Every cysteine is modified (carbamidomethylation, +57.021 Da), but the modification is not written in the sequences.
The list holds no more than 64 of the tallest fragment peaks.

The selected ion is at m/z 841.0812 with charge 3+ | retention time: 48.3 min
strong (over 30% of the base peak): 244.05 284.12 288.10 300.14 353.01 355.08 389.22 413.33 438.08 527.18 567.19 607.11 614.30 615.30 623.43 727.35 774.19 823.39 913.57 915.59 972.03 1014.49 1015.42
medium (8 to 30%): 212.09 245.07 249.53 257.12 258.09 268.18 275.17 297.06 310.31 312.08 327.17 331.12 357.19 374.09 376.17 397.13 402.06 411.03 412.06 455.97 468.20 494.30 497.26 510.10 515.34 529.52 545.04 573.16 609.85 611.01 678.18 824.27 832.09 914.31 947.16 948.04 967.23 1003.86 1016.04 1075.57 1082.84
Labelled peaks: 411.03 [y3+], 510.10 [y4+], 258.09 [b3+], 355.08 [b4+], 727.35 [b7+], 914.31 [b16++], 327.17 [a4+]
Likeliest peptide: SGLPTDRFDSFVFIEDGQVYTK
Match probability: 0.90
Other possibilities: none
Monoisotopic mass: 2520.2173 Da; Precursor error: +1.8 ppm; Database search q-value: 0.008; From protein: Uncharacterized protein YuxK (yuxK, P40761); Position in protein: 53-74; Residues the ladder does not order: S1-L3, T5-R7, F8-D16, G17-Q18, Y20-K22

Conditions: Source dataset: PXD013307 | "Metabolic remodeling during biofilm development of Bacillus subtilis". The analysed material came from Bacillus subtilis subsp. subtilis NCIB 3610 = ATCC 6051 = DSM 10. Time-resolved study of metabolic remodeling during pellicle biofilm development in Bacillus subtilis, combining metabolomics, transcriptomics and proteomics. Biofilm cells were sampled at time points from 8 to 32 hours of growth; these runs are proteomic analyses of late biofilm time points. The sample: strain: NCIB 3610; material: pellicle biofilm cells; time: 32 h. Cleaved with trypsin. Fragmented using HCD. Fragment masses are of low resolution, good to about 0.5 m/z.